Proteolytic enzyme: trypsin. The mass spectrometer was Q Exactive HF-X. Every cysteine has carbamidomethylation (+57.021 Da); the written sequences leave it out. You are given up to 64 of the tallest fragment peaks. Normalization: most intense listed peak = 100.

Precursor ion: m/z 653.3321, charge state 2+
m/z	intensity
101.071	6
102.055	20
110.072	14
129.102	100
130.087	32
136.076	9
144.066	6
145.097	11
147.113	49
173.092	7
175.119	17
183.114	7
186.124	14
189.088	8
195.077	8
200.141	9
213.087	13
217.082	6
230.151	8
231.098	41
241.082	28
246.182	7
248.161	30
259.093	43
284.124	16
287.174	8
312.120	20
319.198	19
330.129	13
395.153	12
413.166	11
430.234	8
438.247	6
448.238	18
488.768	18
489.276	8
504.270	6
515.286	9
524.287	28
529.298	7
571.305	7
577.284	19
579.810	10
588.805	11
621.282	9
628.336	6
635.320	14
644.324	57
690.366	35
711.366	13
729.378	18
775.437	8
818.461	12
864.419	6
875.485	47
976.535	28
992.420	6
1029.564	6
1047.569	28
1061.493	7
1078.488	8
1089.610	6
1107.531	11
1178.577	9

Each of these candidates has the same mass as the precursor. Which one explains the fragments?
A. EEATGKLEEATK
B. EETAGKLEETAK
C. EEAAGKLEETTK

EEATGKLEEATK (A).

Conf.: 99%
Matched peaks: 102.055 (a1), 129.102 (y1-H2O), 130.087 (y1-NH3), 145.097 (internal-AT-CO), 147.113 (y1), 173.092 (internal-AT), 186.124 (internal-GK), 230.151 (y2-H2O), 231.098 (a2), 241.082 (b2-H2O), 248.161 (y2), 259.093 (b2), 312.120 (b3-H2O), 319.198 (y3), 330.129 (b3), 413.166 (b4-H2O), 430.234 (y4-H2O), 438.247 (y8 2+), 448.238 (y4), 488.768 (y9 2+), 515.286 (y10-H2O 2+), 524.287 (y10 2+), 577.284 (y5), 579.810 (y11-H2O 2+), 588.805 (y11 2+), 644.324 (precursor-H2O 2+), 690.366 (y6), 711.366 (b7-H2O), 729.378 (b7), 818.461 (y7), 875.485 (y8), 976.535 (y9), 1029.564 (y10-H2O), 1047.569 (y10)